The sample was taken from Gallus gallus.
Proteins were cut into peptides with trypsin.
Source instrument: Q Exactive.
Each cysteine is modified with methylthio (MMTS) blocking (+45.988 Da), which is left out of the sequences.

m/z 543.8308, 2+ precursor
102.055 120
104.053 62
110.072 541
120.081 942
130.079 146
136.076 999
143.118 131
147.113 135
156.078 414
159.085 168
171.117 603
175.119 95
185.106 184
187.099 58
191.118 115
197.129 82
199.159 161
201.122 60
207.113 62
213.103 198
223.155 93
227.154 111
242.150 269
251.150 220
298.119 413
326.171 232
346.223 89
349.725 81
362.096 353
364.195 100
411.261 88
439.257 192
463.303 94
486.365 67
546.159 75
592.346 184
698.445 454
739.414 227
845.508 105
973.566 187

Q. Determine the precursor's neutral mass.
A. Applying (m/z − 1.00728) × 2 yields 1085.647 Da.

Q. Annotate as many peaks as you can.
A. [(147.113, "y1"), (486.365, "y4"), (698.445, "y6"), (349.725, "y6^2"), (845.508, "y7"), (973.566, "y9"), (242.150, "b3"), (143.118, "a2"), (326.171, "internal PDL"), (439.257, "internal PDLL"), (120.081, "imm F")]

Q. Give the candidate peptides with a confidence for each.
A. LGAFPDLLIK, 99%

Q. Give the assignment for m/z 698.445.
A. m/z 698.445 corresponds to y6, i.e. the last 6 residues (PDLLIK), charge 1+.

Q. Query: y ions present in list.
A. y1, y4, y6, y7 and y9.